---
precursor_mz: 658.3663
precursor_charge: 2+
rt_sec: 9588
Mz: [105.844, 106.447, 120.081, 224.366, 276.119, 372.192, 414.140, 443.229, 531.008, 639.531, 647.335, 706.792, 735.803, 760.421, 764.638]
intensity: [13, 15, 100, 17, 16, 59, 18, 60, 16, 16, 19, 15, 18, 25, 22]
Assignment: [Gln->pyro-Glu]-QLFALLESVANK (0.90)
Modified residues: cyclisation to pyroglutamate on the N-terminus | Monoisotopic mass: 1314.7184 Da | Precursor error: -0.2 ppm | Matched intensity: 61% | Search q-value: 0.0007 | Source protein: Midasin (Mdn1, A2ANY6) | Position in protein: 2617-2628 | Species: Mus musculus | Observed mass: 1314.718 Da | Order not shown by the fragments: Q1-F3, E7-K12
Explained peaks: Imm-F = 120.081 | b4 = 443.229 | b3 = 372.192 | y7 = 760.421 | y6 = 647.335

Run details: Organism of origin: Mus musculus. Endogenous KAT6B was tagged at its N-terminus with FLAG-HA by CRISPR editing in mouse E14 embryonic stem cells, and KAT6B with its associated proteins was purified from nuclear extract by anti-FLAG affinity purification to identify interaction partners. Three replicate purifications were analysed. Experimental condition: strain: E14 embryonic stem cells; material: nuclear extract; genotype: endogenous N-terminal FLAG-HA-tagged Kat6b; treatment: FLAG affinity purification, bait KAT6B; extract: anti-FLAG pull-down eluate, in-gel trypsin digest. Peptides were generated by digestion with trypsin. Fragmentation: HCD; instrument: Orbitrap Fusion Lumos.